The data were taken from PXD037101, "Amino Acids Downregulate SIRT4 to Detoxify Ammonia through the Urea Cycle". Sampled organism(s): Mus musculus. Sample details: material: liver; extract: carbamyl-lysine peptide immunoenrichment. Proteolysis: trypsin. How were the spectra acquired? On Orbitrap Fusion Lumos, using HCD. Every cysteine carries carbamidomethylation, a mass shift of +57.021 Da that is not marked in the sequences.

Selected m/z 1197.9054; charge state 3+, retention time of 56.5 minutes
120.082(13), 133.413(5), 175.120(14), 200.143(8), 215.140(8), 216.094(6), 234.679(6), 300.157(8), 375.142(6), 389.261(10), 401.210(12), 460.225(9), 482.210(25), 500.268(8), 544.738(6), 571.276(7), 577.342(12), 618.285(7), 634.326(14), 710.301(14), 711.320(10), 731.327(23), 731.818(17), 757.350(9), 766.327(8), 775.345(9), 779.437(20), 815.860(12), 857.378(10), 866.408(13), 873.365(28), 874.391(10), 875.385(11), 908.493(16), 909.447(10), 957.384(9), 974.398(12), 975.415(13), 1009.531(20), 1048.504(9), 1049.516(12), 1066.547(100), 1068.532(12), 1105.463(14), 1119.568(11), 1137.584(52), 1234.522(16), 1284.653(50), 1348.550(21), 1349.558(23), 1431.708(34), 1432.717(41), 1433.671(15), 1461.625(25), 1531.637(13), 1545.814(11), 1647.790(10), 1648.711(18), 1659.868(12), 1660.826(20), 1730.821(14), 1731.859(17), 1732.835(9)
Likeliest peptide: HSQEPMYTMENISVTLADLFFAGTETTSTTLR
Confidence: 90%
Other possibilities: none in contention
Modified residues: none
Formula: C156H243N39O54S2
Calculated mass: 3590.6909 Da
Precursor mass error: +1.0 ppm
Share of listed intensity explained: 69%
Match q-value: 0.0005
Protein: Cytochrome P450 2E1 (Cyp2e1, Q05421)
Residues: 278-309
Precursor neutral mass: 3590.694 Da
Matched peaks:
1066.547  y10
1137.584  y11
1284.653  y12
1432.717  y26-H2O++
1431.708  y13
873.365  b7
482.210  b4
1461.625  b12
731.327  b12++
1349.558  b11 13C
1348.550  b11
1009.531  y9
779.437  y7
1234.522  b10
908.493  y8
175.120  y1
1105.463  b9
710.301  b6
634.326  y12-NH3++
120.082  immonium F
1531.637  b13-NH3
577.342  y5
1659.868  y15
401.210  internal TLAD
815.860  b14-NH3++
1049.516  y10-NH3
974.398  b8
1119.568  y11-H2O
389.261  y3
957.384  b8-NH3
215.140  internal TL
766.327  b13-NH3++
300.157  internal LAD